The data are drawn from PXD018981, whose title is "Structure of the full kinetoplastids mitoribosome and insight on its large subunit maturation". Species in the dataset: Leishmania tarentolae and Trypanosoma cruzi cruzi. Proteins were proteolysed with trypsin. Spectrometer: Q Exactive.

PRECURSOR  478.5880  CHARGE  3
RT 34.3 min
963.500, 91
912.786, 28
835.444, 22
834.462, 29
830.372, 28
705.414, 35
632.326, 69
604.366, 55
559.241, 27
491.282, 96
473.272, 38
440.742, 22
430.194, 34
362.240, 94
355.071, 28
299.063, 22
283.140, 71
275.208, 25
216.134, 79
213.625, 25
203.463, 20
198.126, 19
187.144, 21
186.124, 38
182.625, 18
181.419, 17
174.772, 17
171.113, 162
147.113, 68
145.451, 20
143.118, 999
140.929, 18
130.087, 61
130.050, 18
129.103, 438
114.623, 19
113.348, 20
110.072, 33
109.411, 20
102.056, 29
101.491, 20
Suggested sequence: GLDGKEETLESKK
Conf.: 99%
Modifications: none
Formula: C60H104N16O24
Precursor mass error: +0.9 ppm
Intensity explained: 82%
Bonds covered: 9 of 12
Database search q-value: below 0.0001
From protein: Dihydrolipoyl dehydrogenase (LtaPh_3235200, A0A640KRD1)
Organism: Leishmania tarentolae
Peak labels: 102.056 Imm-E, 129.103 y1-H2O, 130.087 y1-NH3, 143.118 a2, 147.113 y1, 171.113 b2, 186.124 int. GK, 198.126 int. SK-H2O, 216.134 int. SK, 275.208 y2, 362.240 y3, 430.194 int. DGKE, 473.272 y4-H2O, 491.282 y4, 604.366 y5, 632.326 y11++, 705.414 y6, 834.462 y7, 963.500 y8